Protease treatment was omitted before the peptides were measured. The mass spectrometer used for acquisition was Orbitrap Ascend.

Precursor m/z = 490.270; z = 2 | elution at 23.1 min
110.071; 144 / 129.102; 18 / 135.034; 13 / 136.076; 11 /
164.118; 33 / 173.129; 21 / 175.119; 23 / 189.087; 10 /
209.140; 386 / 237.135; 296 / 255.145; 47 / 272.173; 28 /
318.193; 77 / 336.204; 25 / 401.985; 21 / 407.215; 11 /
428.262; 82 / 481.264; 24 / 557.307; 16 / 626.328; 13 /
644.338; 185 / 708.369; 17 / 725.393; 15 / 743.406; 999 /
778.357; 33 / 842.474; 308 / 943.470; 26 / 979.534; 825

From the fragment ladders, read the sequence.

The 2+ precursor at m/z 490.270 corresponds to a neutral mass of 978.525 Da.

The y ions, taken from the C-terminus, build up from water plus a proton (19.018):
y1 175.119: +156.101 = R
y2 272.173: +97.054 = P
y(n) 428.262: +156.089 = perhaps R, or G + V (order unknown)
y(n) 557.307: +129.045 = E
y(n) 644.338: +87.031 = S
y(n) 743.406: +99.068 = V
y(n) 842.474: +99.068 = V
From the last y ion up to MH+: 137.06 = H

b series (read from the N-terminus; start 1.007, a proton):
b2 237.135: +236.128 = perhaps H + V (order unknown)
b3 336.204: +99.069 = V
b(n) 708.369: +372.165 = tentatively W + W
MH+ less water exceeds the last b ion by 253.15, corresponding to perhaps P + R (order unknown)

Result: HVVSE[156.089]PR, incomplete where a mass is shown.

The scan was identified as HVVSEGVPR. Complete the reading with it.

GV accounts for the 156.089 gap (calc. 156.090).
Calculated mass 978.525 Da; observed 978.525 Da.

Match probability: 99%
Peak identities: y1 (175.119); y2 (272.173); y4 (428.262); y5 (557.307); y6 (644.338); y7 (743.406); y8 (842.474); b2 (237.135); b3 (336.204); b7 (708.369); y2-17 (255.145); y6-18 (626.328); y7-18 (725.393); b3-18 (318.193); a2 (209.140); p-18(2+) (481.264); p (979.534); imm. H (110.071)